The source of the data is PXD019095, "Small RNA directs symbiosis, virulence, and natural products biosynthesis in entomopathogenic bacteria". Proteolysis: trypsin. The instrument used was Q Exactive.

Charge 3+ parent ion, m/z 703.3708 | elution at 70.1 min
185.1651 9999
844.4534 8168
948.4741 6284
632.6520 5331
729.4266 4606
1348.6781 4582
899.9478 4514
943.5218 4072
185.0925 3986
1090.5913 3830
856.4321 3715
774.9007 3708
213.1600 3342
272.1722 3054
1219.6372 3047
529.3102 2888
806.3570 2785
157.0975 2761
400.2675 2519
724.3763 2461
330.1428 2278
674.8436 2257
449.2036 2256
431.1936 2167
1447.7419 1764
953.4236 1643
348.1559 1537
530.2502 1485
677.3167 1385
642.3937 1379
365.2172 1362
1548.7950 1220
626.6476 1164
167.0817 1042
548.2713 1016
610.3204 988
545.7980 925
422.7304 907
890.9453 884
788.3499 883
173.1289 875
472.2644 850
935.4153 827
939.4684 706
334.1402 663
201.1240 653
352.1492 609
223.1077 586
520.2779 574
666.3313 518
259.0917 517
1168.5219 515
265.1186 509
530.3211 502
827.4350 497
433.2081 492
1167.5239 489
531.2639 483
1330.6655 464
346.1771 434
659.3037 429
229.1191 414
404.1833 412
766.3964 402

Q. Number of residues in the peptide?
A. 18 residues long.

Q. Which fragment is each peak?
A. 272.1722 (y2) | 400.2675 (y3) | 529.3102 (y4) | 642.3937 (y5) | 729.4266 (y6) | 365.2172 (y6²⁺) | 844.4534 (y7) | 422.7304 (y7²⁺) | 943.5218 (y8) | 472.2644 (y8²⁺) | 1090.5913 (y9) | 545.7980 (y9²⁺) | 1219.6372 (y10) | 610.3204 (y10²⁺) | 1348.6781 (y11) | 674.8436 (y11²⁺) | 1447.7419 (y12) | 724.3763 (y12²⁺) | 1548.7950 (y13) | 774.9007 (y13²⁺) | 856.4321 (y14²⁺) | 899.9478 (y15²⁺) | 948.4741 (y16²⁺) | 632.6520 (y16³⁺) | 213.1600 (b2) | 827.4350 (y7-NH3) | 1330.6655 (y11-H2O) | 666.3313 (y11-NH3²⁺) | 890.9453 (y15-H2O²⁺) | 939.4684 (y16-H2O²⁺) | 185.1651 (a2) | 157.0975 (int PS-CO) | 167.0817 (int PS-H2O) | 173.1289 (int TV-CO) | 185.0925 (int PS) | 201.1240 (int TV) | 229.1191 (int VE) | 259.0917 (int EE) | 265.1186 (int YT) | 330.1428 (int PSY-H2O) | 334.1402 (int SYT-H2O) | 348.1559 (int PSY) | 352.1492 (int SYT) | 449.2036 (int PSYT) | 548.2713 (int PSYTV) | 677.3167 (int PSYTVE) | 530.3211 (y4+i)

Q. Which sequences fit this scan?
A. LVPSYTVEEFVDSLEKPR, probability 0.99